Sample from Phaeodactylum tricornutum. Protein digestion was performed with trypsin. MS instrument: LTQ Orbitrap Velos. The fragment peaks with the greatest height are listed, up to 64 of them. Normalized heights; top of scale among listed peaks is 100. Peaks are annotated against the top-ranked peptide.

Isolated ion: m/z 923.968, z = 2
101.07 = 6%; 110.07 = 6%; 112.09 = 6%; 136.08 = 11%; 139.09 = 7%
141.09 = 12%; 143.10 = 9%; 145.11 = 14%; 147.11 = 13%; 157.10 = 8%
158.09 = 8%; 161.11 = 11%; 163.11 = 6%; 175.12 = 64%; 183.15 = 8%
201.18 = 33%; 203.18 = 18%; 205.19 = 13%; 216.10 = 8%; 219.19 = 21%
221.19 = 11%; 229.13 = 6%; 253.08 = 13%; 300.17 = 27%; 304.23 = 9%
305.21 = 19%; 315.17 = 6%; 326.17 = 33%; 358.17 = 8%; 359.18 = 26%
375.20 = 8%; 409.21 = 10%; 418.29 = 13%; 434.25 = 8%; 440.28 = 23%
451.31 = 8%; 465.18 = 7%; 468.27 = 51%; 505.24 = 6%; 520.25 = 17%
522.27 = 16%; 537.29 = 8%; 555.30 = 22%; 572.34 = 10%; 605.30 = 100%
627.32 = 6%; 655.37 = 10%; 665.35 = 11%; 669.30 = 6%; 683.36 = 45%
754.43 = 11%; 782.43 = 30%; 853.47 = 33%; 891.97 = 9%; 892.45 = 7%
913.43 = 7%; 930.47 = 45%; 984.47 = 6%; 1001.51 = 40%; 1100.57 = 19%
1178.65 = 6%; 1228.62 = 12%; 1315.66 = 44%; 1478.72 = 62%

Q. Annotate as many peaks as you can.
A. 101.07 Q immonium, 112.09 R-NH3 immonium, 136.08 Y immonium, 158.09 y1-NH3, 175.12 y1, 315.17 SQV internal, 326.17 PLD internal, 358.17 y3-NH3, 375.20 y3, 440.28 a1, 468.27 b1, 505.24 y4-NH3, 522.27 y4, 537.29 b2-H2O, 555.30 b2, 605.30 y5-CH4SO, 655.37 a3, 665.35 b3-H2O, 669.30 y5, 683.36 b3, 754.43 a4, 782.43 b4, 853.47 b5, 891.97 prec-CH4SO^2+, 930.47 y8-CH4SO, 1001.51 y9-CH4SO, 1100.57 y10-CH4SO, 1178.65 b8, 1315.66 y12-CH4SO

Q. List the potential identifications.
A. [iTRAQ8plex]-YSQVAPLDM[Oxidation]FAER (prob. 0.99)

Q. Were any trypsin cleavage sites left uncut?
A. No.

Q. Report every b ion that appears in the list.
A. b1, b2, b3, b4, b5 and b8.

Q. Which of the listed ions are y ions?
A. y1, y3, y4 and y5.

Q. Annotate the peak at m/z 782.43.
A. Identity of m/z 782.43: b4 - the first 4 residues (YSQV), charge 1+.